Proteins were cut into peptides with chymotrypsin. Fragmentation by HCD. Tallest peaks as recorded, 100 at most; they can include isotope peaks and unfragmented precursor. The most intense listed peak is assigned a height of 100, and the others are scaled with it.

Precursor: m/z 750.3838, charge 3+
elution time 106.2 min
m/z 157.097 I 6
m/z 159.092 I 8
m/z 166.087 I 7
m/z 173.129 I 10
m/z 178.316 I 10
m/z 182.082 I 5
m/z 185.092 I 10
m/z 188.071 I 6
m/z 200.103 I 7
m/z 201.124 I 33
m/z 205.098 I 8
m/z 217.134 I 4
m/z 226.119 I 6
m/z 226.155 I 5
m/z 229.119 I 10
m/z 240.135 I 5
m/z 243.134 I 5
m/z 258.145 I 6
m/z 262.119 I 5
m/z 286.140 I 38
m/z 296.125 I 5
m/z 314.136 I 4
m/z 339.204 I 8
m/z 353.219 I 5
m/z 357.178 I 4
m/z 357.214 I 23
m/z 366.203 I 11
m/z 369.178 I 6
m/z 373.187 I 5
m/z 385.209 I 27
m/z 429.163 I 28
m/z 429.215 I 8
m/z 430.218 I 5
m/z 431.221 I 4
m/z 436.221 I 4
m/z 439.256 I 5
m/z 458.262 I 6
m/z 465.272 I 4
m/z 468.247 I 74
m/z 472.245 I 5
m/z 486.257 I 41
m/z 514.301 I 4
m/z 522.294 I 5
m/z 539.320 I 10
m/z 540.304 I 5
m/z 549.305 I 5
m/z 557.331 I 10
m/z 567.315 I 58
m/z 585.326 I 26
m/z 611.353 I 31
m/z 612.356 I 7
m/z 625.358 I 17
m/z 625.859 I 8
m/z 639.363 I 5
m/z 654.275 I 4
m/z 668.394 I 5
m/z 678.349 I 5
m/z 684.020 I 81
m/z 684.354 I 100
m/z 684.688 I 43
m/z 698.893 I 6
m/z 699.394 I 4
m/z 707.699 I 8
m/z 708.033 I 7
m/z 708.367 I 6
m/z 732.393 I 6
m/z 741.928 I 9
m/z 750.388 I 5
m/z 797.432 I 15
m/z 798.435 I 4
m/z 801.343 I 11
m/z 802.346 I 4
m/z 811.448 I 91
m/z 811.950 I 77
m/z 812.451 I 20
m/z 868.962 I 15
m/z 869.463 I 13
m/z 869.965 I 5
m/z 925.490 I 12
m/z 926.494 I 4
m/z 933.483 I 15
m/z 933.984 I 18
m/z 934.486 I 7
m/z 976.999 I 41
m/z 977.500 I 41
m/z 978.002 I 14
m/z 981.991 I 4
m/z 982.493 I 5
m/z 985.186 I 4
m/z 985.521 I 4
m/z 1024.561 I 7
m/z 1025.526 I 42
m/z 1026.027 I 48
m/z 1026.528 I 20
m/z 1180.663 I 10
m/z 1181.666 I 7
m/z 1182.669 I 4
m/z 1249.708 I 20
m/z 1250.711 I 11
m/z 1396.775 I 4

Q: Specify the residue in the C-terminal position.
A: That is leucine or isoleucine (L/I).

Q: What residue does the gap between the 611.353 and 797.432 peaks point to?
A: Between the peaks lies a gap of 186.079, matching tryptophan (W), for which the residue mass is 186.079.

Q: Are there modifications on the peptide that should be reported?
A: No, there is none to report.

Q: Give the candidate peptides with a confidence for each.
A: AGAPSEDPQFPKVQWPPREL, firm, 99%

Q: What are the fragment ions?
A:
514.301,y4
611.353,y5
797.432,y6
925.490,y7
1024.561,y8
1249.708,y10
625.358,y10++
1396.775,y11
698.893,y11++
811.448,y13++
868.962,y14++
933.483,y15++
976.999,y16++
1025.526,y17++
684.020,y17+++
707.699,y18+++
200.103,b3
243.134,y2-H2O
750.388,precursor+++
226.119,internal-GAP
296.125,internal-PSE-H2O
314.136,internal-PSE
373.187,internal-PQF
429.163,internal-PSED
639.363,internal-PKVQW
654.275,internal-PSEDPQ
159.092,imm(W)
612.356,y5 isotope
625.859,y10++ isotope
684.354,y17+++ isotope
684.688,y17+++ 2nd isotope
699.394,y11++ isotope
708.033,y18+++ isotope
708.367,y18+++ 2nd isotope
798.435,y6 isotope
811.950,y13++ isotope
812.451,y13++ 2nd isotope
869.463,y14++ isotope
869.965,y14++ 2nd isotope
926.494,y7 isotope
933.984,y15++ isotope
934.486,y15++ 2nd isotope
977.500,y16++ isotope
978.002,y16++ 2nd isotope
1026.027,y17++ isotope
1026.528,y17++ 2nd isotope
1250.711,y10 isotope